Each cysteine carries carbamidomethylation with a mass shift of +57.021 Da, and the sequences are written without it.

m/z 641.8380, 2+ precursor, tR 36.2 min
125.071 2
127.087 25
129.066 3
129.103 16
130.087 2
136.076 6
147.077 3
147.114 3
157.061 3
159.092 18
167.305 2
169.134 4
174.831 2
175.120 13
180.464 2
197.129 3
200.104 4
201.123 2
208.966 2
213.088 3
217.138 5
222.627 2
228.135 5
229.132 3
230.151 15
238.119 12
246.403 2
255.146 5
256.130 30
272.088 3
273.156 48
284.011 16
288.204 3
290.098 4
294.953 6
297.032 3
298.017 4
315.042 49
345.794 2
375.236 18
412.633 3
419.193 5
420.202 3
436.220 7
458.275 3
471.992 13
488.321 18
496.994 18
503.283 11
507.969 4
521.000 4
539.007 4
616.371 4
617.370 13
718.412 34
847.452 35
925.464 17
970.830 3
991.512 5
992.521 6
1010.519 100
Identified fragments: 136.076 -> imm(Y) | 175.120 -> y1 | 201.123 -> int LS | 255.146 -> b2-18 | 256.130 -> b2-17 | 273.156 -> b2 | 288.204 -> y2 | 375.236 -> y3 | 419.193 -> b3-17 | 436.220 -> b3 | 488.321 -> y4 | 617.370 -> y5 | 718.412 -> y6 | 847.452 -> y7 | 1010.519 -> y8
Peptide: [Carbamyl]-TKYETELSLR 95%
Modified residues: carbamylation on the N-terminus | Molecular formula: C55H91N15O20 | Intensity explained: 51% | Measured neutral mass: 1281.661 Da | Residues whose order the peaks leave open: T1-K2

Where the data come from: Species sampled: Homo sapiens. Peptides were produced with trypsin as the protease. Fragmentation: HCD.